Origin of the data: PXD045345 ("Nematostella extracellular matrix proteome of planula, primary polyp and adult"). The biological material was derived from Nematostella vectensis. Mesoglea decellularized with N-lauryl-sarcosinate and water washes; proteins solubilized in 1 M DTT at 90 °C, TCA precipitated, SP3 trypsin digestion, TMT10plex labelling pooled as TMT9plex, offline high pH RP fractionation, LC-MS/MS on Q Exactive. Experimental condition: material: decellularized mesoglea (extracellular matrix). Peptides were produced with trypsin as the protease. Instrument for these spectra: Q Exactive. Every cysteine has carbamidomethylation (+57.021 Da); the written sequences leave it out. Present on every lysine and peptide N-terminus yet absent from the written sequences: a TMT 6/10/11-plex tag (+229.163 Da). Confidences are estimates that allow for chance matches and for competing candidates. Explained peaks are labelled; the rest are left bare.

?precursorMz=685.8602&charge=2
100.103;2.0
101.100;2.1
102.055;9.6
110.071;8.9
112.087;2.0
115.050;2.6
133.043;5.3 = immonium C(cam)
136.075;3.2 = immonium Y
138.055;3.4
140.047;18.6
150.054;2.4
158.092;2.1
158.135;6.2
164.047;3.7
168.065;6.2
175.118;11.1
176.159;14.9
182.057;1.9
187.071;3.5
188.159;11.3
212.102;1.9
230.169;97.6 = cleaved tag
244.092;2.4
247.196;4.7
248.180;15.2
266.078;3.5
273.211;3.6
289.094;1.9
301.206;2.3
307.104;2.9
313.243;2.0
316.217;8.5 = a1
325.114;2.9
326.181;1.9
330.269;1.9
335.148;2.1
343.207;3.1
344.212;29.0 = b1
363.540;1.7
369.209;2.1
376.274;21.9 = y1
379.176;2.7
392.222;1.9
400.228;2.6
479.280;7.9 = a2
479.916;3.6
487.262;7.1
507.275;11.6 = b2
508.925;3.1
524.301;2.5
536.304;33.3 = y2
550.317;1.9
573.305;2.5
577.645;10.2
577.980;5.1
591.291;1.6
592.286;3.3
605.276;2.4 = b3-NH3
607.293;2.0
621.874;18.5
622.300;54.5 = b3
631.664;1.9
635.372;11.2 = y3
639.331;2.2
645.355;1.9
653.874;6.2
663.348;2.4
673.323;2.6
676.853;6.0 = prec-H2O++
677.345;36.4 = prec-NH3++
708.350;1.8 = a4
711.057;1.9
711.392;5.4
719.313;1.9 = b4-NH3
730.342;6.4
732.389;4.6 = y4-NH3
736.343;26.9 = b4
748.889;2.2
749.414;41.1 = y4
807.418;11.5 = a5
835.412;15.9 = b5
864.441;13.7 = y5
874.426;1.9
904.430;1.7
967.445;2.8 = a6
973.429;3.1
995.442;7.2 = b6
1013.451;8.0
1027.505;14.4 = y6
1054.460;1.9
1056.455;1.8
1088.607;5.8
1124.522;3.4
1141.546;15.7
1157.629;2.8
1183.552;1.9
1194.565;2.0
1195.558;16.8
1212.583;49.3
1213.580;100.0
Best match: NYDNVCK (prob. 99%)
Modified residues: only the fixed ones
Chemical formula: C53[13C]8H97N13[15N]2O18S
Matched intensity: 49%
Backbone bonds with an ion: 6 of 6
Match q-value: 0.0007
Source protein: Kazal-like domain-containing protein (NEMVEDRAFT_v1g107329, A7S7C5)
Order not shown by the fragments: none